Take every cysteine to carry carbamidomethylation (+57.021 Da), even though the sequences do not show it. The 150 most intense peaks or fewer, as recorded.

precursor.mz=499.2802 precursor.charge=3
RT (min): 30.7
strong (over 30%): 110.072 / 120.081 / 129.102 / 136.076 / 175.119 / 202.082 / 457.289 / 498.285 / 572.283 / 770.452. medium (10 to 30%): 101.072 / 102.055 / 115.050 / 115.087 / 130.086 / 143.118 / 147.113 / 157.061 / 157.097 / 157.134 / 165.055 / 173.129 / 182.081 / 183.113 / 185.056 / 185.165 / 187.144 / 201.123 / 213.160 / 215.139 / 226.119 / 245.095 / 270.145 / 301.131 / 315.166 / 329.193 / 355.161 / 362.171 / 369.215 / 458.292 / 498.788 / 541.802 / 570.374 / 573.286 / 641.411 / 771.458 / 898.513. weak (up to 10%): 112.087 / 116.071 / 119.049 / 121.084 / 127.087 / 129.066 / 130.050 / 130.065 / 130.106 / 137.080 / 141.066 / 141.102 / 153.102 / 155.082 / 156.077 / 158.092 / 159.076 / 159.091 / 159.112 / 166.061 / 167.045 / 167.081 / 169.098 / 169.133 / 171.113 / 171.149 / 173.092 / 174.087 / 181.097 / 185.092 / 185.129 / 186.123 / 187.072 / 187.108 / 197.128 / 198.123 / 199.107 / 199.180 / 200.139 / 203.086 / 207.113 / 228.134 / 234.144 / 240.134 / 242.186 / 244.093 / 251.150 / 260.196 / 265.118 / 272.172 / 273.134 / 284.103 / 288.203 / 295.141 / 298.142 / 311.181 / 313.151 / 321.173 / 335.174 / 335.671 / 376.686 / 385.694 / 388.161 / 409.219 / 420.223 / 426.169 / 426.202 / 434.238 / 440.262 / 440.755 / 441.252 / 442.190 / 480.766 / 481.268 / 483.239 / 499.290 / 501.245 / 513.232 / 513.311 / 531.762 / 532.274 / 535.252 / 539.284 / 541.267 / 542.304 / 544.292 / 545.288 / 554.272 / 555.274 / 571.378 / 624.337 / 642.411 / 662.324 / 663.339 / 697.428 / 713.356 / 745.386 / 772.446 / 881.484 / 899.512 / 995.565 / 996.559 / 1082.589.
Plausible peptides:
* SNIVSPQEALPGRK	99%
Mods: none
Elemental formula: C64H110N20O21
Calculated mass: 1494.8154 Da
Mass error: +2.2 ppm
Bonds covered: 10 of 13
Source protein: Mitochondrial peptide methionine sulfoxide reductase (MSRA, Q9UJ68)
Residues the ladder does not order: S1-N2, P11-R13
Fragment annotation:
mz,ion
147.113,y(1)
457.289,y(4)
570.374,y(5)
641.411,y(6)
770.452,y(7)
898.513,y(8)
995.565,y(9)
1082.589,y(10)
541.802,y(10) 2+
202.082,b(2)
315.166,b(3)
129.102,y(1)-H2O
130.086,y(1)-NH3
440.262,y(4)-NH3
881.484,y(8)-NH3
440.755,y(8)-H2O 2+
185.056,b(2)-NH3
298.142,b(3)-NH3
174.087,a(2)
295.141,internal-SPQ-H2O
311.181,internal-PGR
313.151,internal-SPQ
355.161,internal-PQE
426.202,internal-PQEA
539.284,internal-PQEAL
101.072,imm Q
102.055,imm E
112.087,imm R-NH3
203.086,b(2) M+1
458.292,y(4) M+1
542.304,y(10) 2+ M+1
571.378,y(5) M+1
642.411,y(6) M+1
771.458,y(7) M+1
899.512,y(8) M+1

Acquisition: The biological material was derived from Homo sapiens. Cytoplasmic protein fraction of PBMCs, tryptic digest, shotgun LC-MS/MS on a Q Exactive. Sample details: material: peripheral blood mononuclear cells; treatment: inflammatory stimulation plus dexamethasone; extract: cytoplasmic proteins. Fragmentation: HCD.